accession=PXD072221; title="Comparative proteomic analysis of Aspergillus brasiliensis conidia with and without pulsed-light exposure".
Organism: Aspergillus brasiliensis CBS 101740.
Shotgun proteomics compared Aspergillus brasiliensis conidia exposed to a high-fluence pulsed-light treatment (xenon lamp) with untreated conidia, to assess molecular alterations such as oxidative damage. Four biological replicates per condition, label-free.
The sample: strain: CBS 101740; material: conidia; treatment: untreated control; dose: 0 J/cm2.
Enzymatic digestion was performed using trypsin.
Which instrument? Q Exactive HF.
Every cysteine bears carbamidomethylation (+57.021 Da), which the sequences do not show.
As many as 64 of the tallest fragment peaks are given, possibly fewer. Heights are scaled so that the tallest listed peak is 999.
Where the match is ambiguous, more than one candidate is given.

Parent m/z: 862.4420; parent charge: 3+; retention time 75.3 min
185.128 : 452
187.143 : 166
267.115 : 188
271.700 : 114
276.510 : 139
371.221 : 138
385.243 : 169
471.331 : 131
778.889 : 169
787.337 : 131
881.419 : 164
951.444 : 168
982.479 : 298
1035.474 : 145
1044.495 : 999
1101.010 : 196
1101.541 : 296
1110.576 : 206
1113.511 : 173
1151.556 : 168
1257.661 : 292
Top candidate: IAVTIGETEDAEVFKTYETAIER 0.90
Mods: none; Error: +5.2 ppm; Share of listed intensity explained: 66%; Backbone bonds with an ion: 10 of 22; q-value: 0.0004; From protein: Mannosyl-oligosaccharide glucosidase (ASPBRDRAFT_131651, A0A1L9UC48); Position in protein: 614-636; Neutral mass: 2584.304 Da; Order taken from the database: I1-A2, G6-E7, T8-D10, A11-V13, Y17-R23
Matched peaks:
1044.495 → y18(2+)
185.128 → b2
982.479 → y8
1257.661 → y10
1110.576 → y9
385.243 → b4
778.889 → y13(2+)
951.444 → y16(2+)
1151.556 → y20(2+)
881.419 → y7
1035.474 → y18-H2O(2+)